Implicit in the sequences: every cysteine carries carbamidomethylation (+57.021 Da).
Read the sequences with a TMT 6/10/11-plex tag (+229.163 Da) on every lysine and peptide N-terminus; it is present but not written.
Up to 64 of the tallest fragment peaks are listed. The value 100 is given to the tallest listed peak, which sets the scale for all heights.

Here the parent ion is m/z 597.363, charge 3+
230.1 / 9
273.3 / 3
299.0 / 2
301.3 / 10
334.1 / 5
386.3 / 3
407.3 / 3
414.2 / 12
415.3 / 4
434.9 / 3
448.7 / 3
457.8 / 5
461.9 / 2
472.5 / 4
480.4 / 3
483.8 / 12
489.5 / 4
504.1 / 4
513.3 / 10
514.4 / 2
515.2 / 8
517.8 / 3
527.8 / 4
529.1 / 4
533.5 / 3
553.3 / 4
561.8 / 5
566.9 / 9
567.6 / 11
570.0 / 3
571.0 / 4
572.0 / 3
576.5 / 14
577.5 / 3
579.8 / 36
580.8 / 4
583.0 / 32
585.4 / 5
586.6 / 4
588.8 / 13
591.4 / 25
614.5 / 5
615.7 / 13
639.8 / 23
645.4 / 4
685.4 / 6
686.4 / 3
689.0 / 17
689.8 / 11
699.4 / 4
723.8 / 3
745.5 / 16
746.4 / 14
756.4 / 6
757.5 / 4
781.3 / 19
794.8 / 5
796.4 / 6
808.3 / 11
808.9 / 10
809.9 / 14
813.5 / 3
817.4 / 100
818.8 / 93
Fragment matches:
- 645.4: y3
- 588.8: y9^2
- 639.8: y10^2
- 689.0: y11^2
- 745.5: y12^2
- 301.3: b1
- 414.2: b2
- 513.3: b3
- 614.5: b4
- 685.4: b5
- 756.4: b6
- 813.5: b7
- 808.3: b12^2
- 579.8: y9-18^2
- 273.3: a1
- 386.3: a2
- 591.4: precursor-18^3
- 415.3: b2 M+1
- 686.4: b5 M+1
Potential peptides:
#1 ALVTAAGTCAIKR (high, 99%)
Bond coverage: 9 of 12
Protein: Ribosome biogenesis ATPase RIX7 (RIX7, Q07844)
Species: Saccharomyces cerevisiae
Neutral mass: 1789.067 Da

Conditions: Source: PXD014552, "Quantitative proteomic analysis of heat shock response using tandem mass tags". Taxonomy: Saccharomyces cerevisiae. Reduction (TCEP), alkylation (iodoacetamide), chloroform-methanol cleanup, trypsin digestion, Sep-Pak desalting, TMT 2-plex labelling, basic-pH C18 fractionation into super-fractions, nano-LC C18 on Orbitrap Fusion/Lumos with CID MS2 ion trap and SPS-HCD MS3 (multinotch). Conditions of this sample: run type: fraction series; method: TMT 2-plex, multinotch SPS-MS3, Orbitrap Fusion; fraction: super-fraction 5. Fragment m/z values are accurate only to about 0.5.